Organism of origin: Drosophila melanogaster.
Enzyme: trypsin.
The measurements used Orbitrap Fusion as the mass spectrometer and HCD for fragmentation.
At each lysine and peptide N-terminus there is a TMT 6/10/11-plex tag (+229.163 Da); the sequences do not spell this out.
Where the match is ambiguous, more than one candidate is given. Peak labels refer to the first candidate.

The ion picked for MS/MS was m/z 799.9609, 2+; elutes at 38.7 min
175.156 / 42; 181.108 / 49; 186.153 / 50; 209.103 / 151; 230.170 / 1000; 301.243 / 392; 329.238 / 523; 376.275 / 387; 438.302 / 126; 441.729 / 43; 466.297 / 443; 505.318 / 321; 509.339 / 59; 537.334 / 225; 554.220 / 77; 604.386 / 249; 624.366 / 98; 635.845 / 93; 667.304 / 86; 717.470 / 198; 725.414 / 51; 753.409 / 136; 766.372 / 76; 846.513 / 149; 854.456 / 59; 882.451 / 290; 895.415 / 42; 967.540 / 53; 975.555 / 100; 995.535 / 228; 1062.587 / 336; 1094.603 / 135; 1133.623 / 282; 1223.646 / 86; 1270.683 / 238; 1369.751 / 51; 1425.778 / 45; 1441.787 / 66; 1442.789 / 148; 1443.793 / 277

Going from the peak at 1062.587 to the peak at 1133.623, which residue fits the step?
The gap amounts to 71.036; the matching residue is alanine (A) at residue mass 71.037.

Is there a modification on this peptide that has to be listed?
Negative.

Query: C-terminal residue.
Residue: lysine (K).

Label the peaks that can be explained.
[(376.275, "y1"), (505.318, "y2"), (604.386, "y3"), (717.470, "y4"), (846.513, "y5"), (975.555, "y6"), (1062.587, "y7"), (1133.623, "y8"), (1270.683, "y9"), (635.845, "y9++"), (329.238, "b1"), (466.297, "b2"), (537.334, "b3"), (624.366, "b4"), (753.409, "b5"), (882.451, "b6"), (441.729, "b6++"), (995.535, "b7"), (1094.603, "b8"), (1223.646, "b9"), (301.243, "a1"), (438.302, "a2"), (509.339, "a3"), (725.414, "a5"), (854.456, "a6"), (967.540, "a7"), (181.108, "int(HA-CO)"), (209.103, "int(HA)"), (230.170, "whole tag")]

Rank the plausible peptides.
VHASEELVEK
Posterior probability: 99%

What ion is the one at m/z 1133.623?
The peak at m/z 1133.623 belongs to y8, i.e. the last 8 residues (ASEELVEK), charge 1+.

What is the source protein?
General odorant-binding protein 99b (Obp99b, Q9VAI6), residues 44 to 53.

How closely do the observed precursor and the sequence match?
m/z (calc) = 799.9613; error = -0.5 ppm.

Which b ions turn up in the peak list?
b1, b2, b3, b4, b5, b6, b7, b8 and b9.